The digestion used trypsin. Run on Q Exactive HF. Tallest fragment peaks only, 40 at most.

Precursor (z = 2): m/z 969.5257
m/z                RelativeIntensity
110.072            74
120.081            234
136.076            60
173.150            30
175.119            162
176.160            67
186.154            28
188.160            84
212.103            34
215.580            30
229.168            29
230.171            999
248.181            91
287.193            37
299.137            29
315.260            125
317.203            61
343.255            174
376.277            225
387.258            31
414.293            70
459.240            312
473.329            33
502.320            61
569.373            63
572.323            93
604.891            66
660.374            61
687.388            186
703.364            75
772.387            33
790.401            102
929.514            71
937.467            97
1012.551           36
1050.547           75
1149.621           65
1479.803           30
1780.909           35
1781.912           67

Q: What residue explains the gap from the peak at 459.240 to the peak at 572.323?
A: With a residue mass of 113.084, leucine or isoleucine (L/I) matches the gap of 113.083.

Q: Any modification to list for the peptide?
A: Modified: yes (a TMT 6/10/11-plex tag on the N-terminus).

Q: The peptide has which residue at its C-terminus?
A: R, arginine.

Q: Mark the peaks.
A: y1 = 175.119, y13 = 1479.803, b1 = 287.193, b3 = 459.240, b4 = 572.323, b5 = 703.364, b6 = 790.401, b7 = 937.467, b8 = 1050.547, b9 = 1149.621, b6-H2O = 772.387, immonium F = 120.081, whole tag = 230.171

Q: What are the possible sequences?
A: [+229.1629]-GGDLMSFLVASQTVQR (secure)

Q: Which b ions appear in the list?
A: b1, b3, b4, b5, b6, b7, b8 and b9.

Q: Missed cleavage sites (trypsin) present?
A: None were missed.